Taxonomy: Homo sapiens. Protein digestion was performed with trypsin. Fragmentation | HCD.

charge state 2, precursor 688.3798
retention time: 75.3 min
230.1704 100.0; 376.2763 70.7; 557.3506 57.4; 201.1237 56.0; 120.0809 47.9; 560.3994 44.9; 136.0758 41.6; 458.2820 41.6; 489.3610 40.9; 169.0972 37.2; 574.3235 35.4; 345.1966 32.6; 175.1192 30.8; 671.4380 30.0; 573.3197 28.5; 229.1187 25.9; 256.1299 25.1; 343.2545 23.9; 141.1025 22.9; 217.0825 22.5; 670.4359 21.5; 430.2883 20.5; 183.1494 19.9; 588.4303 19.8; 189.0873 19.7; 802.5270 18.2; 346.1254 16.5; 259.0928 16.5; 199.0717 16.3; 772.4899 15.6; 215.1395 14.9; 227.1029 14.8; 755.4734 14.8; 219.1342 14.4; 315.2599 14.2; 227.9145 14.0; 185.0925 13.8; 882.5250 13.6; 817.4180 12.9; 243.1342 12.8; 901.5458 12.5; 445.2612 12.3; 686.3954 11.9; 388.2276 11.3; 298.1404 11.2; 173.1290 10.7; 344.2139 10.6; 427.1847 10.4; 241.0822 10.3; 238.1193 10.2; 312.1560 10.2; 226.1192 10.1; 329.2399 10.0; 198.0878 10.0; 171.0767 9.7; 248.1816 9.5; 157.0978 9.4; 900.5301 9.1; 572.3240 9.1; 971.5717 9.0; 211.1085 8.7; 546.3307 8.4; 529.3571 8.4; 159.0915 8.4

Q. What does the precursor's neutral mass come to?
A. 1374.745 Da, found by subtracting 1.00728 from the m/z and multiplying the difference by 2.

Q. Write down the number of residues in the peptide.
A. Length: 10 residues.

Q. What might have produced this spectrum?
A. DLSEELEALK[TMT6plex]
Assignment confidence: 99%

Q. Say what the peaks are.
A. 201.1237 -> a2; 211.1085 -> b2-H2O; 229.1187 -> b2; 230.1704 -> cleaved tag; 298.1404 -> b3-H2O; 346.1254 -> int SEE; 376.2763 -> y1; 427.1847 -> b4-H2O; 489.3610 -> y2; 560.3994 -> y3; 574.3235 -> y8^2; 802.5270 -> y5

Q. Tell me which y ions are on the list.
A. y1, y2, y3, y5 and y8.